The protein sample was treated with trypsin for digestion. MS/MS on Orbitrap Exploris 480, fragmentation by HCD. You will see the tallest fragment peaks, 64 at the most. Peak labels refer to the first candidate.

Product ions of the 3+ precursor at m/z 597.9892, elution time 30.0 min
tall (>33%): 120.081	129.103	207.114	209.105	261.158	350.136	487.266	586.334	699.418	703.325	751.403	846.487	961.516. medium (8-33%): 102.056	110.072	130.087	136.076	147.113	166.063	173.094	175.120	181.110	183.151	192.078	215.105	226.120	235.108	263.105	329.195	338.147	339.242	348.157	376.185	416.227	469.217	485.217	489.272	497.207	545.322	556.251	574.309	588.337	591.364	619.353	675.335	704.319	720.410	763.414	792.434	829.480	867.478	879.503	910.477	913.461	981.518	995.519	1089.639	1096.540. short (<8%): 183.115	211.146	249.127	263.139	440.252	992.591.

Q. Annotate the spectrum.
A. 147.113 is y1 +K; 261.158 is y2 +N; 376.185 is y3 +D; 489.272 is y4 +I; 588.337 is y5 +V; 751.403 is y6 +Y; 879.503 is y7 +K; 440.252 is y7^2+; 992.591 is y8 +L; 1089.639 is y9 +P; 545.322 is y9^2+; 792.434 is y13^2+; 574.309 is y14^3+ +H; 209.105 is b2 +AH; 338.147 is b3 +E; 485.217 is b4 +F; 556.251 is b5 +A; 703.325 is b6 +F; 913.461 is b8 +PL; 129.103 is y1-18; 130.087 is y1-17; 181.110 is a2; 339.242 is PLK internal; 348.157 is EFA internal; 102.056 is imm(E); 110.072 is imm(H); 120.081 is imm(F); 136.076 is imm(Y)

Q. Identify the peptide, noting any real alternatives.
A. AHEFAFPLKYVIDNK (0.99)
Probable co-eluting peptide: SFDFIVASGPR, charge 2, m/z 598.31; its peaks: 175.120 is y1; 235.108 is b2; 329.195 is y3; 350.136 is b3; 416.227 is y4; 487.266 is y5; 497.207 is b4; 586.334 is y6; 699.418 is y7; 846.487 is y8; 961.516 is y9